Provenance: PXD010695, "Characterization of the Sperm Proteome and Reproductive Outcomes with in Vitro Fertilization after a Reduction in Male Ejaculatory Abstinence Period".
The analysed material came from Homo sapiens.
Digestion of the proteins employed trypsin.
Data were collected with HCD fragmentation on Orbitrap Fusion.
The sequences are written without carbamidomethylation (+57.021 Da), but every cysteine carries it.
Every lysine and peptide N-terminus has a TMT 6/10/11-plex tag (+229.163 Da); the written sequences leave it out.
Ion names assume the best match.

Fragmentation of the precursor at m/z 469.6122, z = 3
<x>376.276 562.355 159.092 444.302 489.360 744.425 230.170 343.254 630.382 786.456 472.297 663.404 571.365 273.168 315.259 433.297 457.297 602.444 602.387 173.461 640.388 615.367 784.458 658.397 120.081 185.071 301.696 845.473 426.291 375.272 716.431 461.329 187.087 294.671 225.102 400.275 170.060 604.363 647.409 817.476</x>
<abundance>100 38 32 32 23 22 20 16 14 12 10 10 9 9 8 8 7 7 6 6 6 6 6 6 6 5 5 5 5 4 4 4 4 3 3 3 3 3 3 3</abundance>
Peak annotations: y1 = 376.276, y2 = 562.355, y3 = 663.404, b1 = 343.254, b2 = 444.302, b3 = 630.382, b4 = 744.425, b5 = 845.473, y2-NH3++ = 273.168, b2-H2O = 426.291, a1 = 315.259, a3 = 602.387, a4 = 716.431, a5 = 817.476, immonium W = 159.092, cleaved tag = 230.170
Interpretation: ITWNTWK
How sure: 99%
Not ruled out: -
Modifications: only the fixed ones
Chemical formula: C62[13C]8H105N13[15N]2O15
Mass error: +1.7 ppm
Share of listed intensity explained: 68%
Bonds covered: 6 of 6
Neutral mass: 1405.815 Da
Stretches of unproven order: none